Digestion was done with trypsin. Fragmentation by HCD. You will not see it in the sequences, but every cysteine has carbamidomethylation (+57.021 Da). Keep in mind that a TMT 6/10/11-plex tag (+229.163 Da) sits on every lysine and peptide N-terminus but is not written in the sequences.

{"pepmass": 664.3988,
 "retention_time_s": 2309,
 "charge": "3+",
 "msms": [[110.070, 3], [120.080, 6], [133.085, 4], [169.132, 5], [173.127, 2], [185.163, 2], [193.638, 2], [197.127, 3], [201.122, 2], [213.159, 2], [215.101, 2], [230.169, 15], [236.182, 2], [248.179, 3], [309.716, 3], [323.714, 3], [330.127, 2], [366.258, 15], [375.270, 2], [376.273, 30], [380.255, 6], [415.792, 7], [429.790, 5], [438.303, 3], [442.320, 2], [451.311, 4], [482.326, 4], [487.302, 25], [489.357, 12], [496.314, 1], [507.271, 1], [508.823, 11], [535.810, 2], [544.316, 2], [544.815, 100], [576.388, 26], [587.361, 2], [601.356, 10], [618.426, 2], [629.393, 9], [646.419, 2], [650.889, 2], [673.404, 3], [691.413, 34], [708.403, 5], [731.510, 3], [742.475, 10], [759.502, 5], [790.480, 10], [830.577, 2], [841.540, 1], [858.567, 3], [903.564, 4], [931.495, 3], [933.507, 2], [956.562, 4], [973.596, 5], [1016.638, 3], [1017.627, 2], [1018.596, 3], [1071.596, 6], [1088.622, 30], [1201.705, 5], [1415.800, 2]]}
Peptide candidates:
1. RLFLVDDLVDSLK, 0.99
PTMs: only the fixed ones
Chemical formula: C86[13C]8H157N19[15N]2O25
Mass error: -6.2 ppm
Backbone bonds with an ion: 11 of 12
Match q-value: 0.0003
Residues whose order the peaks leave open: L2-F3
Identified fragments: y(1) = 376.273 | y(2) = 489.357 | y(3) = 576.388 | y(4) = 691.413 | y(5) = 790.480 | y(6) = 903.564 | y(7) = 1018.596 | b(1) 2+ = 193.638 | b(3) = 646.419 | b(3) 2+ = 323.714 | b(4) = 759.502 | b(4) 2+ = 380.255 | b(5) = 858.567 | b(5) 2+ = 429.790 | b(6) = 973.596 | b(6) 2+ = 487.302 | b(7) = 1088.622 | b(7) 2+ = 544.815 | b(8) = 1201.705 | b(8) 2+ = 601.356 | b(9) 2+ = 650.889 | b(10) = 1415.800 | b(10) 2+ = 708.403 | y(4)-H2O = 673.404 | b(2)-NH3 = 482.326 | b(3)-NH3 = 629.393 | b(4)-NH3 = 742.475 | b(5)-NH3 = 841.540 | b(6)-NH3 = 956.562 | b(7)-NH3 = 1071.596 | b(7)-H2O 2+ = 535.810 | a(3) = 618.426 | a(4) = 731.510 | a(5) = 830.577 | internal SL-CO = 173.127 | internal LV-CO = 185.163 | internal SL = 201.122 | internal LV = 213.159 | internal VD = 215.101 | internal VDD = 330.127 | immonium F = 120.080 | intact tag = 230.169